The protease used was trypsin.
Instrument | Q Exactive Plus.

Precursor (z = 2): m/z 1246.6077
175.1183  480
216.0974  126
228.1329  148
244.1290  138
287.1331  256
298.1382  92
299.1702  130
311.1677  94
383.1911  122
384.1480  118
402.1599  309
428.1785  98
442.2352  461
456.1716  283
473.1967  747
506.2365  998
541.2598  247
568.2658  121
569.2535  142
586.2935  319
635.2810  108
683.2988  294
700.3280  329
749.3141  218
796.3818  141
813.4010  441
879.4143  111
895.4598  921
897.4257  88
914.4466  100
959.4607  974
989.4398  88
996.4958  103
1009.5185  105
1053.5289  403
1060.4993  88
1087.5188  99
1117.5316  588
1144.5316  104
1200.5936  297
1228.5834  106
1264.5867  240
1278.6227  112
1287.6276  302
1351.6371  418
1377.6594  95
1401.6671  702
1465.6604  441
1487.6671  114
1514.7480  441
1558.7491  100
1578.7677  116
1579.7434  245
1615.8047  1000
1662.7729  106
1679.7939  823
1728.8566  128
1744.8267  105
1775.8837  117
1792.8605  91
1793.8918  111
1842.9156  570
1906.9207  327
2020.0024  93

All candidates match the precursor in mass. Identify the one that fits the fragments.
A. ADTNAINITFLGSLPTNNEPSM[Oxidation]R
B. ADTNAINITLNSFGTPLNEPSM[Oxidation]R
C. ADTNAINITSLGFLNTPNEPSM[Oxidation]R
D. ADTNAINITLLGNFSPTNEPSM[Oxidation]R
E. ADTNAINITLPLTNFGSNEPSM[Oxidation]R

B, i.e. ADTNAINITLNSFGTPLNEPSM[Oxidation]R.

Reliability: near certain
Peak assignments:
ion	m/z
y1	175.1183
internal TN	216.0974
internal IN	228.1329
internal TNA	287.1331
internal NAI	299.1702
b4-H2O	384.1480
b4	402.1599
internal NEPS	428.1785
y4-CH4SO	442.2352
b5-NH3	456.1716
b5	473.1967
y4	506.2365
b6-H2O	568.2658
b6-NH3	569.2535
b6	586.2935
y5	635.2810
b7-NH3	683.2988
b7	700.3280
y6	749.3141
b8-NH3	796.3818
b8	813.4010
y8-CH4SO	895.4598
b9-NH3	897.4257
b9	914.4466
y8	959.4607
b10-H2O	1009.5185
y10-CH4SO	1053.5289
y9	1060.4993
y10	1117.5316
y11-CH4SO	1200.5936
y11	1264.5867
y12-CH4SO	1287.6276
y12	1351.6371
y13-CH4SO	1401.6671
y13	1465.6604
y14-CH4SO	1514.7480
y14	1578.7677
y15-CH4SO	1615.8047
y15-NH3	1662.7729
y15	1679.7939
y16-NH3	1775.8837
y16	1792.8605
y17-CH4SO	1842.9156
y17	1906.9207
y18	2020.0024